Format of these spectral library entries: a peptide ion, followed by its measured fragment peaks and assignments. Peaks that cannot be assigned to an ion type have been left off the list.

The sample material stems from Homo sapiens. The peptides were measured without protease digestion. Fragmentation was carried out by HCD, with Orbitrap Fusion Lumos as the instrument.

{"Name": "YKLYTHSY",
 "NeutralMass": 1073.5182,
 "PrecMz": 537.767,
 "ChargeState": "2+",
 "masses": [110.071,136.076,182.081,239.114,269.113,275.139,292.166,387.240,402.178,405.251,406.172,447.230,447.723,456.236,489.210,507.219,515.260,528.762,652.274,670.285,765.357,783.367,806.416,911.464],
 "heights": [176,608,144,85,177,148,349,67,71,120,248,153,118,279,137,238,187,69,83,377,281,1000,60,185],
 "assignment": ["imm(H)","imm(Y)","y1","internal-TH","y2","b2-NH3","b2","b3-H2O","internal-YTH","b3","y3","b7++","y7-NH3++","y7++","y4-H2O","y4","internal-LYTH","parent-H2O++","y5-H2O","y5","y6-H2O","y6","b6","y7"]}
Confidence: 0.99

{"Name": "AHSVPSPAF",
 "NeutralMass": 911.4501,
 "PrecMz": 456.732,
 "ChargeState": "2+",
 "masses": [110.071,120.081,141.102,166.086,169.097,169.133,181.108,185.092,197.128,209.103,237.123,278.125,281.142,290.147,296.135,329.669,334.176,338.674,353.183,367.207,377.192,395.203,561.278,579.289,719.384,747.378],
 "heights": [144,637,121,724,220,42,34,53,48,251,63,159,35,32,207,92,258,44,86,68,448,478,1000,834,60,215],
 "assignment": ["imm(H)","imm(F)","internal-PA-CO","y1","internal-PA","internal-VP-CO","a2","internal-PS","internal-VP","b2","y2","b3-H2O","b6-H2O++","b6++","b3","b7-H2O++","y3","b7++","internal-PSPA","a4","b4-H2O","b4","b6-H2O","b6","a8","b8"]}
Confidence: 0.99

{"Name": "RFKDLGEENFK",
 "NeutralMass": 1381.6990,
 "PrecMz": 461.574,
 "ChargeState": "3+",
 "masses": [120.081,129.102,130.086,147.113,187.071,244.093,265.148,274.153,294.181,304.178,330.695,408.224,432.272,455.572,488.250,519.257,529.288,536.758,537.266,545.271,547.299,648.298,666.310,705.321,706.309,717.406,723.331,836.415,846.450,975.490,1089.534],
 "heights": [342,419,187,222,103,72,329,473,185,109,186,147,225,98,85,102,88,119,271,192,721,61,191,60,69,63,1000,133,71,83,108],
 "assignment": ["imm(F)","y1-H2O","y1-NH3","y1","internal-GE","internal-EN","b4-H2O++","b4++","y2","b2","b5++","y3","b3","parent-H2O+++","b8++","y4-H2O","b4-H2O","b9-NH3++","y4","b9++","b4","y5-H2O","y5","y6-H2O","y6-NH3","b6","y6","y7","b7","b8","b9"]}
Confidence: 0.99